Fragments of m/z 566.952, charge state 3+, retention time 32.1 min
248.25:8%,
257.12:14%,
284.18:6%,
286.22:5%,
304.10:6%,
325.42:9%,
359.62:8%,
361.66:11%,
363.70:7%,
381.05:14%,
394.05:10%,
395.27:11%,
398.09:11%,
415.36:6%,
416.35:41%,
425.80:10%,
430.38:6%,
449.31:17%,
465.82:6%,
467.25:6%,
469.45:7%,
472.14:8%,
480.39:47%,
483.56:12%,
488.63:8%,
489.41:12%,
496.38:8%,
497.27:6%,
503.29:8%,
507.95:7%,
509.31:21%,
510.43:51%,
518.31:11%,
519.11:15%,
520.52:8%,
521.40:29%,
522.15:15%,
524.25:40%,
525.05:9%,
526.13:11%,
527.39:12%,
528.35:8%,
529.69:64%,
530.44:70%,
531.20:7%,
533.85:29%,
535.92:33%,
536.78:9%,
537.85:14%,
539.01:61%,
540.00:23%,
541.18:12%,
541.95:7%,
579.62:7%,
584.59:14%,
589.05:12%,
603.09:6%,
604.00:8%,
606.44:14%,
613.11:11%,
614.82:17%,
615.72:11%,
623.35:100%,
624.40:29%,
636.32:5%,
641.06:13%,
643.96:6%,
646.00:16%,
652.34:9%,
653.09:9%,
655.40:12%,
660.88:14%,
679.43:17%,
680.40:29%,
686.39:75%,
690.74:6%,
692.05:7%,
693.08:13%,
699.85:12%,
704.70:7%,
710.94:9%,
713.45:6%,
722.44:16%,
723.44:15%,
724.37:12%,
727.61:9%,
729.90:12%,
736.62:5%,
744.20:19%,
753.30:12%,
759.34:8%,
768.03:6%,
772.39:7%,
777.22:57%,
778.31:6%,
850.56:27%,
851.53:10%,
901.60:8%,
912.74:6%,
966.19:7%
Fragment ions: y2 +TK at 248.25 | y3 +M[Oxidation] at 395.27 | y4 +E at 524.25 | y5 +V at 623.35 | y6 +V at 722.44 | y7 +Q at 850.56 | b11^2 at 489.41 | b12^2 +V at 539.01 | b14^2 +VE at 653.09 | b16^2 +M[Oxidation]T at 777.22 | b10-18^2 at 416.35 | b11-18^2 at 480.39 | y5 isotope at 624.40 | y7 isotope at 851.53
Match: GHPVGATGTAQVVEM[Oxidation]TK - 99%
Molecular formula: C71H119N21O25S
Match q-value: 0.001
Measured neutral mass: 1697.834 Da

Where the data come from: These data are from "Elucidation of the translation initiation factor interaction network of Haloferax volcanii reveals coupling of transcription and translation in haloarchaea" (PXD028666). Sample from Haloferax volcanii. The study maps the protein-protein interaction network of archaeal translation initiation factors and RNA polymerase subunits in Haloferax volcanii. N-terminally His6-tagged baits were overproduced in deletion or wild-type strains, affinity isolated under high salt, and co-isolated proteins identified by LC-MS/MS, with DHFR-overproducing and empty-vector strains as negative controls, in three biological replicates. Cleaved with trypsin. Fragmentation was carried out by CID, with LTQ Orbitrap Velos as the instrument. Expect fragment mass errors of up to 0.5 m/z.